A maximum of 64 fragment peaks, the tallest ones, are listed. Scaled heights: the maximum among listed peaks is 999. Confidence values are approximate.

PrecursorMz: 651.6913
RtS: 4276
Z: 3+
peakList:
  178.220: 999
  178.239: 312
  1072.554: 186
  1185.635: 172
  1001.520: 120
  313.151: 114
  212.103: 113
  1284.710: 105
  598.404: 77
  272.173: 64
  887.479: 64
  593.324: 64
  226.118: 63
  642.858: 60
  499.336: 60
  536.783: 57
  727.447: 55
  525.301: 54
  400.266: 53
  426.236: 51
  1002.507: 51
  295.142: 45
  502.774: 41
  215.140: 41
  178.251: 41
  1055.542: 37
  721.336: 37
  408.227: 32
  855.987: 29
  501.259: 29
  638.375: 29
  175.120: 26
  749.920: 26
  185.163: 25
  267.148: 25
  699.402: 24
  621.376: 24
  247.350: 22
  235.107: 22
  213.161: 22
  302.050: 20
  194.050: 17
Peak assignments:
ion	m/z
y1	175.120
y2	272.173
y3	400.266
y4	499.336
y5	598.404
y6	727.447
y7	887.479
y8	1001.520
y8++	501.259
y9	1072.554
y9++	536.783
y10	1185.635
y10++	593.324
y11	1284.710
y11++	642.858
y12++	699.402
y13++	749.920
y9-NH3	1055.542
b3-H2O	226.118
internal PNT-H2O	295.142
internal PNT	313.151
internal PNTL	426.236
internal PNTLV	525.301
Candidate sequences: {"GSVPNTLVIANC[+57.0215]EVVKPR": "confident, 99%"}
Chemical formula: C84H145N25O26S
Precursor error: +0.4 ppm
Bonds covered: 13 of 17
Protein match: WD-40 repeat-containing protein MSI4 (MSI4, O22607)
Protein positions: 119-136
Organism: Arabidopsis thaliana
Observed mass: 1952.052 Da
Peptide ends: one end was not made by the enzyme

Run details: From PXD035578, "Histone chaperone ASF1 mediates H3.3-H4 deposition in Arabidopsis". The biological source of the sample is Arabidopsis thaliana. Experimental condition: strain: Col-0; method: IP-MS, 140 min gradient, Orbitrap. The peptides come from proteins digested with trypsin. MS2 fragmentation method: HCD.